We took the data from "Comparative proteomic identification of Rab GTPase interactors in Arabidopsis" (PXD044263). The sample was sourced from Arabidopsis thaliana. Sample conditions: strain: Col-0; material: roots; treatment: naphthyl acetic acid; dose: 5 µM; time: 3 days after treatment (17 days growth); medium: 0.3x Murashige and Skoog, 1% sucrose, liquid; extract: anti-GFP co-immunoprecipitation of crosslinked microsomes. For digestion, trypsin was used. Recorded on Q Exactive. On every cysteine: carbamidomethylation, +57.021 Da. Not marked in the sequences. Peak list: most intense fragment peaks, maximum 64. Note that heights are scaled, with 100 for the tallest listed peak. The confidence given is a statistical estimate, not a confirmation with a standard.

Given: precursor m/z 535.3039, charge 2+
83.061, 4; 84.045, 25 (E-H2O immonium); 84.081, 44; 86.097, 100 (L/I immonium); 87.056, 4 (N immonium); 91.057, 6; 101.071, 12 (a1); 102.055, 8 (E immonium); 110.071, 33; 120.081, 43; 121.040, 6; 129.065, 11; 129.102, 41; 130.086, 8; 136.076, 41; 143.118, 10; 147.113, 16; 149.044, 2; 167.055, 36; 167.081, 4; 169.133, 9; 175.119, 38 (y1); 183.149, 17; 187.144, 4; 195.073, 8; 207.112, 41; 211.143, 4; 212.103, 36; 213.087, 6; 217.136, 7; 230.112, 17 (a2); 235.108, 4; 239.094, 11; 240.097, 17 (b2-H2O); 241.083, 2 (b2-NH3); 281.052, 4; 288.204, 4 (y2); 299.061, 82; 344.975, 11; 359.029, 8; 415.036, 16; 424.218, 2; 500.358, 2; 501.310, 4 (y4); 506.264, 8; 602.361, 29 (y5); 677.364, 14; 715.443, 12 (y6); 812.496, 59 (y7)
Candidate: QEPLTNVLR
Estimated confidence: near certain, 99%
Lower-ranked matches: nothing close
Molecular formula: C46H80N14O15
Explained intensity: 36%
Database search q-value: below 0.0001
Precursor neutral mass: 1068.593 Da